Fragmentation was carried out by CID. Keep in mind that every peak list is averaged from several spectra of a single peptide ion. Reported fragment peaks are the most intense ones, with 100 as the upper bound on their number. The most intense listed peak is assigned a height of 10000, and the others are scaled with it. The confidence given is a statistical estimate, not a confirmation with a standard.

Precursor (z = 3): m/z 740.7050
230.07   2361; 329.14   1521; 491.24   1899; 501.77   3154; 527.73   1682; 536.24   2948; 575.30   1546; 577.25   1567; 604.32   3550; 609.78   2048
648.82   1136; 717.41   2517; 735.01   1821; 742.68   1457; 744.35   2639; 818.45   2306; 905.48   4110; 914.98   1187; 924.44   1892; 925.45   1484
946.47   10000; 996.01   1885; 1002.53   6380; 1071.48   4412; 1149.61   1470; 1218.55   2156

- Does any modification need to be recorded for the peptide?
  Yes, report oxidation on M9.

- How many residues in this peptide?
  Residue count: 20.

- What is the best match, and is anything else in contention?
  DNVPFHTIM(ox)FPSTLLGTGEK
Conf.: 0.99

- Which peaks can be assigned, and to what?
  230.07: b2; 329.14: b3; 491.24: y5; 501.77: y10(2+); 527.73: b9-NH3(2+); 536.24: b9(2+); 575.30: y11(2+); 604.32: y6; 609.78: b10(2+); 648.82: y12(2+); 717.41: y7; 735.01: precursor-NH3(3+); 818.45: y8; 905.48: y9; 924.44: b8; 925.45: b8 M+1; 946.47: y17(2+); 996.01: y18(2+); 1002.53: y10; 1071.48: b9; 1149.61: y11; 1218.55: b10

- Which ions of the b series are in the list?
  b2, b3, b8, b9 and b10.

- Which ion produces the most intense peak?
  Ion y17(2+) is the peak at m/z 946.47: the last 17 residues (PFHTIMFPSTLLGTGEK), charge 2+.